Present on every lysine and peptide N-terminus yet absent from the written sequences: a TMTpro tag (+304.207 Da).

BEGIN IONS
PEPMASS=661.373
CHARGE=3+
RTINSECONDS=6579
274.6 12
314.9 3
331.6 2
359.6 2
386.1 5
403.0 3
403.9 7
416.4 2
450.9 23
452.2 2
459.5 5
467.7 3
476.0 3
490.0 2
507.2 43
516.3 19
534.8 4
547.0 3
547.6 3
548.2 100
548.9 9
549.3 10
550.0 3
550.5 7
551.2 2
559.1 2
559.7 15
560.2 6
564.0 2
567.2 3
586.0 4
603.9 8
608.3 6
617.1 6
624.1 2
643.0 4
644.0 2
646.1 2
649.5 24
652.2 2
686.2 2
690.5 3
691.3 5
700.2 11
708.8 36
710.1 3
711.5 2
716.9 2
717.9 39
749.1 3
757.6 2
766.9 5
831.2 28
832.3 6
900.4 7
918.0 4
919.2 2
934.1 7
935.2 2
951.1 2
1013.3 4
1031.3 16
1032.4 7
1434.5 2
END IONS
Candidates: {"AQDVISLSDSNPK": "99%"}
PTMs: only the fixed ones; Observed mass: 1981.097 Da; Order taken from the database: A1-I5, P12-K13
What each peak is: y2 2+ (274.6); y3 2+ (331.6); y1 or b6-H2O 2+ (450.9); b6 2+ (459.5); b7-H2O 2+ (507.2); b7 2+ (516.3); y2 (548.2); b8 2+ (559.7); b9 2+ (617.1); b4-H2O (700.2); b11-H2O 2+ (708.8); b11 2+ (717.9); y4 (749.1); b5 (831.2); b5 13C (832.3); b7-H2O (1013.3); b7 (1031.3); b7 13C (1032.4); b11 (1434.5)

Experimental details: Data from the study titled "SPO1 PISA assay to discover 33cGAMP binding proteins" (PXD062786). Sampled organism(s): Bacillus phage SPO1. Experimental condition: material: phage-infected cell lysate; extract: soluble protein after heat treatment (PISA); multiplexed conditions: buffer control, 3′3′-cGAMP 200 µM, 3′3′-cGG 200 µM; heat gradient 48–58 °C. Proteins were proteolysed with trypsin. Fragment spectra were generated by CID and measured on Orbitrap Eclipse. Fragment masses are of low resolution, good to about 0.5 m/z.